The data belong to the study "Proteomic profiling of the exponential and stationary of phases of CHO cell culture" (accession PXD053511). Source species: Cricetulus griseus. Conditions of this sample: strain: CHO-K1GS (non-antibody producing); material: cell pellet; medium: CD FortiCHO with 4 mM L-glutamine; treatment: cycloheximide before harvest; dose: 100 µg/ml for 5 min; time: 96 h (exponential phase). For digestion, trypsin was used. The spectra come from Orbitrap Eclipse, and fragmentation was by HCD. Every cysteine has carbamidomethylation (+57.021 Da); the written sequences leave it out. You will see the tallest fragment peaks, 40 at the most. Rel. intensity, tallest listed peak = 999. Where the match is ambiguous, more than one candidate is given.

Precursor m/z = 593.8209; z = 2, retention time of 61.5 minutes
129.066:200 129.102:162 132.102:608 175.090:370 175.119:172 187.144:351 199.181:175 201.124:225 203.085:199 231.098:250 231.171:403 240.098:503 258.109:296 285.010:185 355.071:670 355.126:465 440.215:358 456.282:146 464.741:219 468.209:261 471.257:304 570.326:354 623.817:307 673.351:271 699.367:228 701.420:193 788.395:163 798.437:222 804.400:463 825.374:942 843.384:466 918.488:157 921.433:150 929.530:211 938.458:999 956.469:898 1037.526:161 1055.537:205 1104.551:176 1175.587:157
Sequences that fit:
1. EQDINKDLVI: high
PTMs: none; Precursor mass error: +2.6 ppm; Matched intensity: 53%; Cleavages seen: 5 of 9; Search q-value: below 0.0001; Measured neutral mass: 1185.627 Da; Order not fixed by the main ion series: E1-Q2, D3-I4, N5-D7
What each peak is:
129.066 200 n/a
129.102 162 n/a
132.102 608 y1
175.090 370 n/a
175.119 172 n/a
187.144 351 n/a
199.181 175 n/a
201.124 225 n/a
203.085 199 n/a
231.098 250 n/a
231.171 403 y2
240.098 503 b2-H2O
258.109 296 b2
285.010 185 n/a
355.071 670 n/a
355.126 465 b3-H2O
440.215 358 n/a
456.282 146 KDLV internal
464.741 219 n/a
468.209 261 b4-H2O
471.257 304 DINK internal
570.326 354 n/a
623.817 307 n/a
673.351 271 n/a
699.367 228 n/a
701.420 193 y6
788.395 163 n/a
798.437 222 n/a
804.400 463 n/a
825.374 942 b7-H2O
843.384 466 b7
918.488 157 n/a
921.433 150 n/a
929.530 211 y8
938.458 999 b8-H2O
956.469 898 b8
1037.526 161 b9-H2O
1055.537 205 b9
1104.551 176 n/a
1175.587 157 n/a